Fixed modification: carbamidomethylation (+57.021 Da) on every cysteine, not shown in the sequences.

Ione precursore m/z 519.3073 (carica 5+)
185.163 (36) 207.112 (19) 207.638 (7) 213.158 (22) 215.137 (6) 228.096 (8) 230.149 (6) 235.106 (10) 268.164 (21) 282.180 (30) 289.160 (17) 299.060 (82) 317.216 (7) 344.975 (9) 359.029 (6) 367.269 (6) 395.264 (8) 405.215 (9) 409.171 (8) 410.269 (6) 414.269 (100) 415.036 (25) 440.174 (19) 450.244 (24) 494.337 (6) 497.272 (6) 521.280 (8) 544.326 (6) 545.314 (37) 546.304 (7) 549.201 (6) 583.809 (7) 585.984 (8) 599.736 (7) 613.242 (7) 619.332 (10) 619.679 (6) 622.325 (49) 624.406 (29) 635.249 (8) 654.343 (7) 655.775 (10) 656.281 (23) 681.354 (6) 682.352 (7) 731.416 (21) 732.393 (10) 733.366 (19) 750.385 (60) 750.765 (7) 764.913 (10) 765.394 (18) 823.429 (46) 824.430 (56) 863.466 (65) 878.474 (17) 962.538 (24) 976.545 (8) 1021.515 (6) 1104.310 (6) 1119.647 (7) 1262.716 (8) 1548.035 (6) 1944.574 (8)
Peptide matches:
1) ITKPALLVLNHETAKVIQTAFQR selected as M+1 (very likely, 90%)
Intensity explained: 32%; Backbone bonds with an ion: 11 of 22; Protein's organism: Homo sapiens; Neutral mass: 2591.500 Da (M+1 peak); Order taken from the database: I1-T2, K3-L6, L7-V8, L9-N10, H11-E12, T13-K15, F21-R23
Peak labels: 215.137 (b2) | 282.180 (int PAL) | 395.264 (int PALL) | 410.269 (b8-NH3++) | 450.244 (y3) | 521.280 (y4) | 585.984 (y15+++) | 622.325 (y5) | 624.406 (b6) | 733.366 (y6-NH3) | 750.385 (y6) | 764.913 (y13++) | 863.466 (y7) | 878.474 (y15++) | 962.538 (y8) | 1262.716 (y11)

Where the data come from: Taxon: Homo sapiens. The sample: material: urine; method: MStern blot, Q Exactive, 75 min gradient, DDA. The protease here was trypsin. Fragmentation by HCD.